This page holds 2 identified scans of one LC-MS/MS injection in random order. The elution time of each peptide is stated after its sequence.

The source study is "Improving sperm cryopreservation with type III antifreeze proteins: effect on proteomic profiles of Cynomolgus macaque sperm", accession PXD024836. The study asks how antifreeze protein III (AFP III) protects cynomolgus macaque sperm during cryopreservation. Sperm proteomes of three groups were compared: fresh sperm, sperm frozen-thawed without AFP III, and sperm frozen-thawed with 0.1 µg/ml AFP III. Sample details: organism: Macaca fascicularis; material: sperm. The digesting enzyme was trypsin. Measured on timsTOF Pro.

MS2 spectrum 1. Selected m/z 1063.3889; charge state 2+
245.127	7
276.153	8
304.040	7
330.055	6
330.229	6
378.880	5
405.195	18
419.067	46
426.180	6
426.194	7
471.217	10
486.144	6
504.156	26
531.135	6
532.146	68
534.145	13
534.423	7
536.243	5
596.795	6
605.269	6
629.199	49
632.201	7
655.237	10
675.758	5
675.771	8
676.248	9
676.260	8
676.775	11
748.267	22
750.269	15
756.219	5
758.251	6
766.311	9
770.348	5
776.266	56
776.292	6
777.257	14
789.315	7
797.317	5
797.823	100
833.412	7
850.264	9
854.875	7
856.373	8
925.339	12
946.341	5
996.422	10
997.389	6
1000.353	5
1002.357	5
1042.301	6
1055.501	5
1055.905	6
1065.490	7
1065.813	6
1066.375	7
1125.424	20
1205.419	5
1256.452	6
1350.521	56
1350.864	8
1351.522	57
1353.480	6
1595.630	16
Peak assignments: {"y2": 276.153, "y3": 405.195, "y5": 605.269, "y7": 925.339, "y11": 1350.521, "y11++": 675.771, "y13++": 797.823, "b2": 304.040, "b3": 419.067, "b4": 532.146, "b5": 629.199, "b6": 776.266, "b8": 1002.357, "y6-NH3": 748.267, "y13-NH3++": 789.315, "b6-H2O": 758.251, "a4": 504.156, "int PF": 245.127, "int PEQA": 426.194, "int PFPE": 471.217, "y11 13C": 1351.522}
Peptide call: C(pyrocam)C(cam)DLPFPEQAC(cam)C(cam)AEEEK
Conf.: 90%
RT (min): 52.0

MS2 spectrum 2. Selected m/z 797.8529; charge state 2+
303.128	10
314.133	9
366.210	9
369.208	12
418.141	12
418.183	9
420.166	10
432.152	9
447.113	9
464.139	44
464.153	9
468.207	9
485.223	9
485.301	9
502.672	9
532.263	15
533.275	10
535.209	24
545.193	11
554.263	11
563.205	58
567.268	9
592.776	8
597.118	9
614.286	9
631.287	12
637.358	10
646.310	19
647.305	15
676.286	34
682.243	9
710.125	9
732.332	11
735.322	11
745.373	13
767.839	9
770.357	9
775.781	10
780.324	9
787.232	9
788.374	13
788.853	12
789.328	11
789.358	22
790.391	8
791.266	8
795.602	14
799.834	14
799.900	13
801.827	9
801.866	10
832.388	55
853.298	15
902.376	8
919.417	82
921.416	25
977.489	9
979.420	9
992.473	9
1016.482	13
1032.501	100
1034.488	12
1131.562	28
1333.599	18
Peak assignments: {"y4": 532.263, "y5": 646.310, "y6": 832.388, "y7": 919.417, "y8": 1032.501, "y9": 1131.562, "y11": 1333.599, "b4": 464.139, "b5": 563.205, "b6": 676.286, "y7-NH3": 902.376, "b5-H2O": 545.193, "a5": 535.209, "p-H2O++": 788.853, "p-NH3++": 789.328, "p-H2O++ 13C": 789.358}
Peptide call: C(cam)TSDVLSWNEVER
Conf.: 99%
RT (min): 39.3